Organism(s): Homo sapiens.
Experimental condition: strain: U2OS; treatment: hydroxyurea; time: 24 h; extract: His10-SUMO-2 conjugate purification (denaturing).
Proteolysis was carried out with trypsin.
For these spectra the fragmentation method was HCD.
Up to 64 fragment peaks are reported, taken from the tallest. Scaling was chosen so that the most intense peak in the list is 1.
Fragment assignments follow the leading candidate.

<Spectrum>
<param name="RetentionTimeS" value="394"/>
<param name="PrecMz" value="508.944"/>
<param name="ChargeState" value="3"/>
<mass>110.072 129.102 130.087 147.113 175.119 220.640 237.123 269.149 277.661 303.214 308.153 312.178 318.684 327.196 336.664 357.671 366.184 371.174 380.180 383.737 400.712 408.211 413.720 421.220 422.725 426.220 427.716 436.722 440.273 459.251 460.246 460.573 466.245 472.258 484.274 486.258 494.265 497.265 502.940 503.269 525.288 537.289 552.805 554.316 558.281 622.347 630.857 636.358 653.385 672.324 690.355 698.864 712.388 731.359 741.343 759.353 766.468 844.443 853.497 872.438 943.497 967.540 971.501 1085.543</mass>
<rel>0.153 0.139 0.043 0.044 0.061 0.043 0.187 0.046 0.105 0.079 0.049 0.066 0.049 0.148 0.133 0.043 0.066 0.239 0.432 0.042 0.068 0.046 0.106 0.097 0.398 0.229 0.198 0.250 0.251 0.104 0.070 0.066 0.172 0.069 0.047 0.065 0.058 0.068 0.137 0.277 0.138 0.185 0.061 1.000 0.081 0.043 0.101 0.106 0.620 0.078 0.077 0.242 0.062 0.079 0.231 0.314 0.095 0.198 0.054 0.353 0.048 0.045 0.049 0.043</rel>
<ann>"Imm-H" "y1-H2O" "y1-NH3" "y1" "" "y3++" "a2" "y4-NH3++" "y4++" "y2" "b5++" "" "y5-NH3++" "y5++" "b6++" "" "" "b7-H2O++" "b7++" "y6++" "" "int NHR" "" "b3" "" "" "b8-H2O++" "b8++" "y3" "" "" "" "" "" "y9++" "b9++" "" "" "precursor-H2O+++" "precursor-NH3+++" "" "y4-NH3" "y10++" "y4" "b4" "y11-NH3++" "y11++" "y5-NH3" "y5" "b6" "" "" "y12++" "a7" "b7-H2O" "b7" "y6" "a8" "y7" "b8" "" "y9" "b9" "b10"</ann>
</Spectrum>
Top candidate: TYRHGGSLVNHRK - almost certain
Modifications: none | Bond coverage: 12 of 12 | Source protein: Zinc finger protein 646 (ZNF646, O15015) | Residues: 1060-1072 | Species: Homo sapiens | Neutral mass: 1523.810 Da